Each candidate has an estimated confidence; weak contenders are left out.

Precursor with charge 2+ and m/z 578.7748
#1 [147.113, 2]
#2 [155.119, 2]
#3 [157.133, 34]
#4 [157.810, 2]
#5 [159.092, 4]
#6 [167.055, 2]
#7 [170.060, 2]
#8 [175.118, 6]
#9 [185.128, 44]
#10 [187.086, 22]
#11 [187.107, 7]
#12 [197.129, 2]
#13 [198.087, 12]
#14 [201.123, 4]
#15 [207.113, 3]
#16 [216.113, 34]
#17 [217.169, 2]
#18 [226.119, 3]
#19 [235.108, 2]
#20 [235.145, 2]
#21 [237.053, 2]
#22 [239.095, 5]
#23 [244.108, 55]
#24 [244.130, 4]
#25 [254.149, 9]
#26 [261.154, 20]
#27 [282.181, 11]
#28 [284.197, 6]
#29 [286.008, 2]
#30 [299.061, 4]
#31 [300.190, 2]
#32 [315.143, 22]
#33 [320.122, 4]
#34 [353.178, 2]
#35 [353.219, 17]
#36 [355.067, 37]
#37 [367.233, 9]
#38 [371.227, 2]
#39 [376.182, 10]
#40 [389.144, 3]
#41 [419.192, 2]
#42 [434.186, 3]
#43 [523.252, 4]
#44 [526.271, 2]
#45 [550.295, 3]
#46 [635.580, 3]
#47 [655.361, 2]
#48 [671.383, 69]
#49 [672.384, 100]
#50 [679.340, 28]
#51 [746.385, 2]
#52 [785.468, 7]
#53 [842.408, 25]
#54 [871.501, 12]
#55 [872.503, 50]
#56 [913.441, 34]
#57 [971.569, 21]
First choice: GWAYVGFDNK
Probability correct: 99%
Mods: none
Precursor error: +0.1 ppm
Explained intensity: 32%
Cleavages seen: 7 of 9
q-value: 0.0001
Source protein: RRM domain-containing protein (nifk-1, Q22135)
Organism: Caenorhabditis elegans
Measured neutral mass: 1155.535 Da
Order taken from the database: G1-W2, V5-G6
Ions assigned: 147.113 (y1), 159.092 (W immonium), 216.113 (a2), 244.108 (b2), 244.130 (y2-NH3), 261.154 (y2), 315.143 (b3), 320.122 (internal GFD), 376.182 (y3), 419.192 (internal VGFD), 523.252 (y4), 679.340 (y6), 842.408 (y7), 913.441 (y8)

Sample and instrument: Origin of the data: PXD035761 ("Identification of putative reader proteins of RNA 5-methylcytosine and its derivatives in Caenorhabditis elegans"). Organism of origin: Caenorhabditis elegans. Experimental condition: material: whole worm lysate, RNA bait pulldown; time: gravid adult; medium: NGM plates with E. coli HB101. The proteins underwent trypsin digestion. Mass spectrometer used: Q Exactive. Note that fragments of known charge are reported as if singly charged.